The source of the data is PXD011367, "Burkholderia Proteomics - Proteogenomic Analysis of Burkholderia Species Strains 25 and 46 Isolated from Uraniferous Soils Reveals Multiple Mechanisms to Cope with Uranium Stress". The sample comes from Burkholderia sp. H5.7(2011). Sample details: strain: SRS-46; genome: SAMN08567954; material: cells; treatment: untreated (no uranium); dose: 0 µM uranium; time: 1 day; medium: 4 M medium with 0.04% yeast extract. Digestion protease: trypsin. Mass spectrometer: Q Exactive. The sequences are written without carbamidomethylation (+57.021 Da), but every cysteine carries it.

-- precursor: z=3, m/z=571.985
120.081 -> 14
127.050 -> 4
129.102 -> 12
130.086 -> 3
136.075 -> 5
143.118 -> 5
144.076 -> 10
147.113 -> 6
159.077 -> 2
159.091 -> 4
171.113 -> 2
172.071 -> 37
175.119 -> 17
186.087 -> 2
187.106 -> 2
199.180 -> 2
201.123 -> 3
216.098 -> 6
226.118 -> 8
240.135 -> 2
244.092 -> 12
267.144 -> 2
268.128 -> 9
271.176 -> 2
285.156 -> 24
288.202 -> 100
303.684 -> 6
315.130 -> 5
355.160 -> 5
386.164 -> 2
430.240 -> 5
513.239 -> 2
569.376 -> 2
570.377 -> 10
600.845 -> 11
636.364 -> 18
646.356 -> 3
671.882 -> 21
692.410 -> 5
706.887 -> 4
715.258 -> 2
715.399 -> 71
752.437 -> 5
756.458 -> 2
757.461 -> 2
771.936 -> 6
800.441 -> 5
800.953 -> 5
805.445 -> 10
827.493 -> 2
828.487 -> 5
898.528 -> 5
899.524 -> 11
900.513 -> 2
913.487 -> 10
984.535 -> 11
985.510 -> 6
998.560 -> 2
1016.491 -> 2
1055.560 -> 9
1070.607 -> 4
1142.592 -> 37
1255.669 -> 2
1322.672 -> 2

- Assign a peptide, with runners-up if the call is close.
  NGLSAAGQVFPLRDIR
Est. probability: 0.99
Other candidates: nothing close

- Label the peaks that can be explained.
  175.119 (y1) | 288.202 (y2) | 600.845 (y10++) | 636.364 (y11++) | 671.882 (y12++) | 715.399 (y13++) | 771.936 (y14++) | 172.071 (b2) | 285.156 (b3) | 271.176 (y2-NH3) | 752.437 (y6-NH3) | 898.528 (y7-H2O) | 706.887 (y13-NH3++) | 267.144 (b3-H2O) | 268.128 (b3-NH3) | 355.160 (b4-NH3) | 144.076 (a2) | 143.118 (int GL-CO) | 159.077 (int SA) | 171.113 (int GL) | 186.087 (int GQ) | 201.123 (int LS) | 120.081 (immonium F)

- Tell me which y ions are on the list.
  y1, y2, y10, y11, y12, y13 and y14.